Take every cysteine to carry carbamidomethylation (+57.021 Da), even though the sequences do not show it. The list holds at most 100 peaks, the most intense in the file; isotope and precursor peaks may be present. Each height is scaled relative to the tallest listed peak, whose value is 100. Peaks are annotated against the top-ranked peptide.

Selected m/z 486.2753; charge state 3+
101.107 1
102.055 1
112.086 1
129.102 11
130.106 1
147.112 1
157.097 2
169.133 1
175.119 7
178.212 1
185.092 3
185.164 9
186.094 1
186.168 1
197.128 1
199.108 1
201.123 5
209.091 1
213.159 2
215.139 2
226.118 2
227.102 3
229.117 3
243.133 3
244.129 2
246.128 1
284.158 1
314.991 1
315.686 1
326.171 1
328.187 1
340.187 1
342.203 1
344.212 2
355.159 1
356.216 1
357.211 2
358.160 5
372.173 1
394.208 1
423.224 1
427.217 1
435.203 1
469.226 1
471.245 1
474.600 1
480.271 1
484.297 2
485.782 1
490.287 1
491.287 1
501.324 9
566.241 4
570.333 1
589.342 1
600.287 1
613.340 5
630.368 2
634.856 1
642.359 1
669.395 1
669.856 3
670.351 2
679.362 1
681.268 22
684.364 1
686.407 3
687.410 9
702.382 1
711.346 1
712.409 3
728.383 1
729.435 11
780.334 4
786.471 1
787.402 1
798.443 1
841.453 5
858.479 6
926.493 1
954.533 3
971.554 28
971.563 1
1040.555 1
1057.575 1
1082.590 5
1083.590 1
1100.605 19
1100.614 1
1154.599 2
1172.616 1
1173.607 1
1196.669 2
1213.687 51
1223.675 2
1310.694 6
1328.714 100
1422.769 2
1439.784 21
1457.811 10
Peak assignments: 175.119 [y(1)], 501.324 [y(4)], 630.368 [y(5)], 315.686 [y(5)(2+)], 729.435 [y(6)], 858.479 [y(7)], 971.554 [y(8)], 1100.605 [y(9)], 1213.687 [y(10)], 1328.714 [y(11)], 244.129 [b(2)], 357.211 [b(3)], 728.383 [b(6)], 484.297 [y(4)-NH3], 613.340 [y(5)-NH3], 712.409 [y(6)-NH3], 356.216 [y(6)-H2O(2+)], 841.453 [y(7)-NH3], 954.533 [y(8)-NH3], 1082.590 [y(9)-H2O], 1196.669 [y(10)-NH3], 1310.694 [y(11)-H2O], 226.118 [b(2)-H2O], 227.102 [b(2)-NH3], 340.187 [b(3)-NH3], 469.226 [b(4)-NH3], 101.107 [a(1)], 480.271 [p-H2O(3+)], 201.123 [internal-DL-CO], 215.139 [internal-LE-CO], 229.117 [internal-DL], 243.133 [internal-LE], 342.203 [internal-IEV], 358.160 [internal-DLE], 372.173 [internal-EIE], 471.245 [internal-DLEI], 102.055 [E immonium], 112.086 [R-NH3 immonium], 1083.590 [y(9)-H2O isotope]
Ranked matches:
1. KDLEIEVEGLRR - 0.99
Formula: C62H109N19O21 | Calculated mass: 1455.8045 Da | Matched intensity: 68% | Bond coverage: 9 of 11 | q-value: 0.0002

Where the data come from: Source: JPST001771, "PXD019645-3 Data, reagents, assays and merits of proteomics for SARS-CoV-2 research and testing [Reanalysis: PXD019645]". Conditions of this sample: material: cells. The proteins were cleaved with trypsin. Acquisition was done on Orbitrap Fusion Lumos.